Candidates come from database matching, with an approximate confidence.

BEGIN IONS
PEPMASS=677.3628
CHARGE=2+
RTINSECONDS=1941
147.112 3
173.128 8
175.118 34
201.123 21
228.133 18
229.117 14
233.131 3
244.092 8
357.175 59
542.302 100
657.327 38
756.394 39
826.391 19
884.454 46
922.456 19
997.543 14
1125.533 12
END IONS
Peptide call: IDQLQVDPAGAAR
ID confidence: firm, 99%
Modifications: none; Elemental formula: C57H96N18O20; Explained intensity: 86%; Bonds covered: 7 of 12
Annotation:
ion	m/z
y1	175.118
a2	201.123
internal-QV	228.133
b2	229.117
internal-DQ	244.092
b3	357.175
y6	542.302
y7	657.327
y8	756.394
y9	884.454
y10	997.543

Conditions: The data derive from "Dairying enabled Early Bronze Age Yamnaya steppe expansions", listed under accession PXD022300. Sample conditions: organism: Homo sapiens; material: dental calculus (ancient). For digestion, trypsin was used. The measurements were made on Q Exactive HF.